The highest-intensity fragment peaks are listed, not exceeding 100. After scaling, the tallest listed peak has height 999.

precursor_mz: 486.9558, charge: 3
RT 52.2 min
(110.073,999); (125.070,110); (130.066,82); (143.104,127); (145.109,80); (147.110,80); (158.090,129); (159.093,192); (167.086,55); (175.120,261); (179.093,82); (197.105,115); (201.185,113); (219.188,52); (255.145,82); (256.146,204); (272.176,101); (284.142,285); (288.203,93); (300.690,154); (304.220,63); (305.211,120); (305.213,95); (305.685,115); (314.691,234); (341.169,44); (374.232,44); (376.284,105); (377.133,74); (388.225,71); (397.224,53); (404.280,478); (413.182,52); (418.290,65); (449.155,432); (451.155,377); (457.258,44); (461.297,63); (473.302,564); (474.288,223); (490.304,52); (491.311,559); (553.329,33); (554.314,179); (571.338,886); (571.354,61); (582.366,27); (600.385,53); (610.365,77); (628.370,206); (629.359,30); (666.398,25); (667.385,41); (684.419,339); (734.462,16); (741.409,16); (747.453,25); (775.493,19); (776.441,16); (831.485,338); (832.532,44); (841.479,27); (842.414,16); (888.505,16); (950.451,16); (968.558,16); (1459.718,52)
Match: (itraq8)-VSHFLPWIR
Probability correct: 99%
Modifications: an iTRAQ 8-plex tag on the N-terminus
Theoretical neutral mass: 1457.8450 Da
Share of listed intensity explained: 69%
Backbone bonds with an ion: 8 of 8
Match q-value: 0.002
Protein match: Urokinase-type plasminogen activator (PLAU, P00749)
Protein positions: 412-420
Species: Homo sapiens
Observed mass: 1457.846 Da
Assignments: Imm-H at 110.07 | y4 at 571.34 | b2-18 at 473.30 | b2 at 491.31 | b1 at 404.28 | y5 at 684.42 | y6 at 831.49 | internal PW at 284.14 | y1 at 175.12 | b3(2+) at 314.69 | y3 at 474.29 | b3 at 628.37 | internal PW-28 at 256.15 | Imm-W at 159.09 | y4-17 at 554.31 | y1-17 at 158.09 | b3-18(2+) at 305.69 | a1 at 376.28 | tag ion at 305.21 | y2 at 288.20 | b3-18 at 610.37 | b4(2+) at 388.23 | internal LPW at 397.22 | a3 at 600.39 | y3-17 at 457.26 | y5-17 at 667.39 | y4-18 at 553.33 | y7 at 968.56

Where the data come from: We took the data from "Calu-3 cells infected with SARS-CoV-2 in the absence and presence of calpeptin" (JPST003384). This sample is of Homo sapiens origin. Recorded for this sample: strain: Calu-3; material: cells. Proteolytic enzyme: trypsin. Instrument = TripleTOF 5600.